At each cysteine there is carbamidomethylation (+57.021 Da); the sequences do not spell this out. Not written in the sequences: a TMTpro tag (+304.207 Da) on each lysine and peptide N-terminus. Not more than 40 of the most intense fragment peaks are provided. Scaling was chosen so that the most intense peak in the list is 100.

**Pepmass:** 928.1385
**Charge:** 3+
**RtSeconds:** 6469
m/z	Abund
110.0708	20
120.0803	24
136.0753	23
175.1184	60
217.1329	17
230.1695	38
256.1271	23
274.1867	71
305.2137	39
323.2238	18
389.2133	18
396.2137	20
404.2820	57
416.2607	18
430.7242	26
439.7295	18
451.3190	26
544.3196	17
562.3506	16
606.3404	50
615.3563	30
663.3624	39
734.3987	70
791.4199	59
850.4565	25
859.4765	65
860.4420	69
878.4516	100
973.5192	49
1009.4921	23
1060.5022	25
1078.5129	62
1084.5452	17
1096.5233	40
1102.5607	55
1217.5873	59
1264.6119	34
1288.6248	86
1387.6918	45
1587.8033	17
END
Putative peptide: VSN[Deamidated]GAGSMSVSLVADENPFAQGALR
Confidence: almost certain
Modified residues: deamidation on N3
Bond coverage: 19 of 24
Protein match: Gelsolin (Gsn, P13020)
Location: 301-325
Organism: Mus musculus
Neutral mass: 2781.394 Da
Residues the ladder does not order: S2-N3, S11-L12, P18-F19, G22-L24
Identified fragments:
  175.1184 y1
  416.2607 y4
  544.3196 y5
  615.3563 y6
  859.4765 y8
  973.5192 y9
  1102.5607 y10
  1217.5873 y11
  1288.6248 y12
  1387.6918 y13
  1587.8033 y15
  404.2820 b1
  606.3404 b3
  663.3624 b4
  734.3987 b5
  791.4199 b6
  878.4516 b7
  1009.4921 b8
  1096.5233 b9
  1084.5452 y10-H2O
  860.4420 b7-H2O
  1078.5129 b9-H2O
  1264.6119 b11-H2O
  850.4565 a7
  120.0803 Imm-F
  305.2137 cleaved tag

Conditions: Organism: Mus musculus. The sample: material: chondrocytes; extract: total protein (unenriched); fraction: 12. The proteins were cleaved with trypsin. The mass spectrometer was Orbitrap Fusion Lumos.